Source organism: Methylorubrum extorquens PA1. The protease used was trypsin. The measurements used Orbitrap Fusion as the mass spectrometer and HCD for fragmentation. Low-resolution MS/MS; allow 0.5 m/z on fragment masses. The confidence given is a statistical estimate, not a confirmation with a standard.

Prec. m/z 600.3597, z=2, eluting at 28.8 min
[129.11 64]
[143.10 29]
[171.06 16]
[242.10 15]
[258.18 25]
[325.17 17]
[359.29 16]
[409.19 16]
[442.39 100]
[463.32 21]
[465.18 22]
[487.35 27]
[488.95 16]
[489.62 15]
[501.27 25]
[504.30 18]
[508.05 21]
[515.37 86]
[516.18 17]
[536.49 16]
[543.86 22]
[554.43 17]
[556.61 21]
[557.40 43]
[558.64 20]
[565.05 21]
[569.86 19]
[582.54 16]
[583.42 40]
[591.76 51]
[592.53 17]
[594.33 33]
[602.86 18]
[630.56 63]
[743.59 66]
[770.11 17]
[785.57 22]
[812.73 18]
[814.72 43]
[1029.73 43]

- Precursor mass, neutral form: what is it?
  A neutral mass of 1198.705 Da follows from (m/z − 1.00728) × 2.

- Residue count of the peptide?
  11 residues.

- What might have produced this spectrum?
  AVSQAIEVVRK
Probability correct: 99%

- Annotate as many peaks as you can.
  501.27 = y4 | 630.56 = y5 | 743.59 = y6 | 814.72 = y7 | 1029.73 = y9 | 515.37 = y9(2+) | 565.05 = y10(2+) | 171.06 = b2 | 258.18 = b3 | 129.11 = y1-H2O | 143.10 = a2 | 591.76 = precursor-H2O(2+)

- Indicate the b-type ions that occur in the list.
  b2 and b3.